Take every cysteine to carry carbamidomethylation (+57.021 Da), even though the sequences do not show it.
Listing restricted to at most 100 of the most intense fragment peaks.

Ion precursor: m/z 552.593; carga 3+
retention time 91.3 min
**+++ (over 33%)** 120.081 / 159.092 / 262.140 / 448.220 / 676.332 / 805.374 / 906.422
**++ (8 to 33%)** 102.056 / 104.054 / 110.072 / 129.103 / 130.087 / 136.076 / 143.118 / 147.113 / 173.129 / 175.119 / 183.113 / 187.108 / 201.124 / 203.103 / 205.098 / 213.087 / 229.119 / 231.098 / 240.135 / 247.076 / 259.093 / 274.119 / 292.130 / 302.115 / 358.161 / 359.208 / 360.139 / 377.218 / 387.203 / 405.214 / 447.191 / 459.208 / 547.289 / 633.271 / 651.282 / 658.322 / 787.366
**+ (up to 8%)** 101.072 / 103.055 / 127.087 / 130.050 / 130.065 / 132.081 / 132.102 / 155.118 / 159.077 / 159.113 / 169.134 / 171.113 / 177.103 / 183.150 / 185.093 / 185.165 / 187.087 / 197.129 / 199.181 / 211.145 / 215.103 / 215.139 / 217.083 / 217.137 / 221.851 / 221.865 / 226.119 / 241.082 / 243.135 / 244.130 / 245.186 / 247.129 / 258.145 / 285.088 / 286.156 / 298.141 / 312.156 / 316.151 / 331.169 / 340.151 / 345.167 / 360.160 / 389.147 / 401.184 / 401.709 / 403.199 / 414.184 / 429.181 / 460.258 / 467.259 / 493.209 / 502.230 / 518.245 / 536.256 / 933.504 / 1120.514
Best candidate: FGSIMDVTEEVWDK
Confidence: 50%
Other candidates: FGSLMDVTEEVWDK (50%)
Measured neutral mass: 1654.757 Da
Ion assignments for the first candidate: {"y1": 147.113, "y2": 262.140, "y3": 448.220, "y4": 547.289, "y5": 676.332, "y6": 805.374, "y7": 906.422, "y9": 1120.514, "b2": 205.098, "b3": 292.130, "b4": 405.214, "b5": 536.256, "b6": 651.282, "y1-H2O": 129.103, "y1-NH3": 130.087, "y2-H2O": 244.130, "y5-H2O": 658.322, "y6-H2O": 787.366, "b2-H2O": 187.087, "b3-H2O": 274.119, "b4-H2O": 387.203, "b5-H2O": 518.245, "b6-H2O": 633.271, "a2": 177.103, "a4": 377.218, "internal-SI-CO": 173.129, "internal-SI-H2O": 183.113, "internal-DV-CO": 187.108, "internal-SI": 201.124, "internal-TE-CO": 203.103, "internal-TE-H2O": 213.087, "internal-DV": 215.103, "internal-EV": 229.119, "internal-TE": 231.098, "internal-GSI-H2O": 240.135, "internal-EE-H2O": 241.082, "internal-MD": 247.076, "internal-GSI": 258.145, "internal-EE": 259.093, "internal-VW": 286.156, "internal-DVT-H2O": 298.141, "internal-WD": 302.115, "internal-DVT": 316.151, "internal-EEV-H2O": 340.151, "internal-EEV": 358.161, "internal-TEE": 360.139, "internal-IMD": 360.160, "internal-VWD": 401.184, "internal-SIMD": 447.191, "internal-VTEE": 459.208, "immonium E": 102.056, "immonium M": 104.054, "immonium F": 120.081, "immonium W": 159.092}

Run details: Organism(s): Homo sapiens. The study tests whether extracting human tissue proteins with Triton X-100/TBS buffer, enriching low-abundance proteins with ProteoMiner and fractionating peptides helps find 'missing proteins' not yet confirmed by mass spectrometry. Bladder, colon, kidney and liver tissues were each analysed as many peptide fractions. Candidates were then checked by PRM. Sample conditions: material: kidney tissue; method: LC-MS/MS, Q Exactive HF. Acquired with HCD fragmentation.